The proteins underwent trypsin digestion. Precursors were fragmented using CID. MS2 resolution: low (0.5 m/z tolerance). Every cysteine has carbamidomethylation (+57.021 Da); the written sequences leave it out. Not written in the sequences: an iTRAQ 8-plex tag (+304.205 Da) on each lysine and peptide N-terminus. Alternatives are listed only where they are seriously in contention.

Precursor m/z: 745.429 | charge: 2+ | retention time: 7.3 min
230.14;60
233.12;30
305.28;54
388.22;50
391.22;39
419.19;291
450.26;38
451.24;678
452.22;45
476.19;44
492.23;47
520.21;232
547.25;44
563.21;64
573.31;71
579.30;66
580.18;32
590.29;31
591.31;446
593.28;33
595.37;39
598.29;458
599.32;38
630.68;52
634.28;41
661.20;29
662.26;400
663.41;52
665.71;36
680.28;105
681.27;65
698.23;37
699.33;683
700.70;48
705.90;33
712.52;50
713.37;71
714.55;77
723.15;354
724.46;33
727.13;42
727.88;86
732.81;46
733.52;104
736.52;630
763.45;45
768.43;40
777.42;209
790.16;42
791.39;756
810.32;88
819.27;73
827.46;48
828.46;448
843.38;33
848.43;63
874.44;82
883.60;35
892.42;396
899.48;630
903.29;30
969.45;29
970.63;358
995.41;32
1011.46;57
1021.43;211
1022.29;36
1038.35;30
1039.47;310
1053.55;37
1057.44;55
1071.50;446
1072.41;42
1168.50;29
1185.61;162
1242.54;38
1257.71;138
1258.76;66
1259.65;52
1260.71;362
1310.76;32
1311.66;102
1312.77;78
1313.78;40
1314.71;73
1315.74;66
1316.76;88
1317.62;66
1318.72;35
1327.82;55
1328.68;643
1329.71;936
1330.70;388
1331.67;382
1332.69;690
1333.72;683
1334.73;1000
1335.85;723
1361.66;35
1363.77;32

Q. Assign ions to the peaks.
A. 451.24 = y1 | 598.29 = y2 | 699.33 = y3 | 828.46 = y4 | 899.48 = y5 | 970.63 = y6 | 1071.50 = y7 | 419.19 = b1 | 520.21 = b2 | 591.31 = b3 | 662.26 = b4 | 791.39 = b5 | 892.42 = b6 | 1039.47 = b7 | 810.32 = y4-H2O | 1053.55 = y7-H2O | 573.31 = b3-H2O | 874.44 = b6-H2O | 1021.43 = b7-H2O | 391.22 = a1 | 492.23 = a2 | 563.21 = a3 | 634.28 = a4 | 1011.46 = a7 | 736.52 = precursor-H2O²⁺ | 452.22 = y1 M+1 | 599.32 = y2 M+1 | 663.41 = b4 M+1 | 1022.29 = b7-H2O M+1 | 1072.41 = y7 M+1

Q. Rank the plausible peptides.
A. NTAAETFK
Certainty: 0.99

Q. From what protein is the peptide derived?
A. Large ribosomal subunit protein eL8A (RPL8A, P17076), residues 85 to 92 (not unique: other genes encoding it, 1).